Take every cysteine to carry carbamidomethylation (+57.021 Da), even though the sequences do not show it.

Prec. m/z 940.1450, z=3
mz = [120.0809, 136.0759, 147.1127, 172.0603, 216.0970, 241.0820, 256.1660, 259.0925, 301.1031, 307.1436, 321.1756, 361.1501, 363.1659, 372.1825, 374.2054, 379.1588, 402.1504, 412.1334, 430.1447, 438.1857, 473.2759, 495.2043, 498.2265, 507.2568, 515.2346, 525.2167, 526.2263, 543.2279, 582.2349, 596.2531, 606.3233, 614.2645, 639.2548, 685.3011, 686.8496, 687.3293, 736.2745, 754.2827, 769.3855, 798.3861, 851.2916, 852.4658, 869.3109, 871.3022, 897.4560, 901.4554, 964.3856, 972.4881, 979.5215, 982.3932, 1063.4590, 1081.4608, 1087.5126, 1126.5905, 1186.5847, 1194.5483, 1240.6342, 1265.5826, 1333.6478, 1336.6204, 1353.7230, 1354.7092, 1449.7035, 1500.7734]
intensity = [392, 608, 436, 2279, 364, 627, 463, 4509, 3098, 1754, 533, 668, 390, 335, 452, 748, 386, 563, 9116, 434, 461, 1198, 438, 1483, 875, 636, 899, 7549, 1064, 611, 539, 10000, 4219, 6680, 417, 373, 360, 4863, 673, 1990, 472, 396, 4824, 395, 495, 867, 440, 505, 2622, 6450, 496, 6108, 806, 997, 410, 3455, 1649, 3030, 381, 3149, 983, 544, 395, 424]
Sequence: KIHESSGLPFFEIFVDAPLNICER, probability 90%
Modified residues: only the fixed ones | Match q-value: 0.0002 | Protein match: 3'-phosphoadenosine 5'-phosphosulfate synthase 2 (PAPSS2, A0AAA9SQ55) | Protein's organism: Bos taurus | Neutral mass: 2817.413 Da | Order not shown by the fragments: K1-L8, P9-E12, P18-R24
Peaks accounted for:
901.4554  y7
1087.5126  y9
972.4881  y8
686.8496  b12++
1186.5847  y10
852.4658  b8
120.0809  imm F
1333.6478  y11

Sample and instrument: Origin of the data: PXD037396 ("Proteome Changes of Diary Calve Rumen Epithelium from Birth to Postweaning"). The sample comes from Bos taurus. Experimental condition: strain: Holstein; material: rumen epithelium. The proteins underwent trypsin digestion. Fragmentation: HCD; instrument: Q Exactive HF.